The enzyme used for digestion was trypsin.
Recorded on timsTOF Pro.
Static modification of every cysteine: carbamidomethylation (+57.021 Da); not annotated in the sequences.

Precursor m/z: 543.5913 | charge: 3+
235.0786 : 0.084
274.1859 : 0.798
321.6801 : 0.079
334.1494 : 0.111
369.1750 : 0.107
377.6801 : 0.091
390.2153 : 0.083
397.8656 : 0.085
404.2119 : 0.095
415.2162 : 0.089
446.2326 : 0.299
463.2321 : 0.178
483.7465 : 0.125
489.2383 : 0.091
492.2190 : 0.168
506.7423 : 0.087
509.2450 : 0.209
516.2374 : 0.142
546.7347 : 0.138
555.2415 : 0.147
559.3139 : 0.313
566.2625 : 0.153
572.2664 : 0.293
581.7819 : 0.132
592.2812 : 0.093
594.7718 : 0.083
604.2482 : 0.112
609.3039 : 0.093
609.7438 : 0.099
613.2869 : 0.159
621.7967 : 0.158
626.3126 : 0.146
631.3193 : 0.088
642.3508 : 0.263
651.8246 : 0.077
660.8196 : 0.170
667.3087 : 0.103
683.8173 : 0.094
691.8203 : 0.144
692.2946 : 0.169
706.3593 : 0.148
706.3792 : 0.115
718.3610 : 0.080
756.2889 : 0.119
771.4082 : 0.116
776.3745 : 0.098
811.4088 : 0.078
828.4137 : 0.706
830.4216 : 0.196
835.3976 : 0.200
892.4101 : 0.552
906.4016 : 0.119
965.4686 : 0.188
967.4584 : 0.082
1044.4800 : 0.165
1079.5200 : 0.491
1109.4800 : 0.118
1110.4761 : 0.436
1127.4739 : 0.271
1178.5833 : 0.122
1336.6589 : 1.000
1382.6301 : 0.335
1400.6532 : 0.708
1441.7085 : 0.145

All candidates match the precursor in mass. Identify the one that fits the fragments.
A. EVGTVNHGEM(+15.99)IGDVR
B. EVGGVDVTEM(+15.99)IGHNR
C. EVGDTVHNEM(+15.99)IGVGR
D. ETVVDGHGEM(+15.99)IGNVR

Choose A, EVGTVNHGEM(+15.99)IGDVR.

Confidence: 99%
What each peak is: 1336.6589 (y13-CH4SO), 274.1859 (y2), 1400.6532 (y13), 828.4137 (y8-CH4SO), 892.4101 (y8), 1079.5200 (y10-CH4SO), 1382.6301 (y13-H2O), 559.3139 (y5), 446.2326 (y4), 572.2664 (y10 2+), 642.3508 (y6-CH4SO), 835.3976 (y7), 613.2869 (y11-NH3 2+), 621.7967 (y11 2+), 706.3593 (y6), 691.8203 (y13-H2O 2+), 1178.5833 (y11-CH4SO), 906.4016 (b9-NH3), 369.1750 (b4-H2O), 776.3745 (b8-H2O), 592.2812 (b11 2+)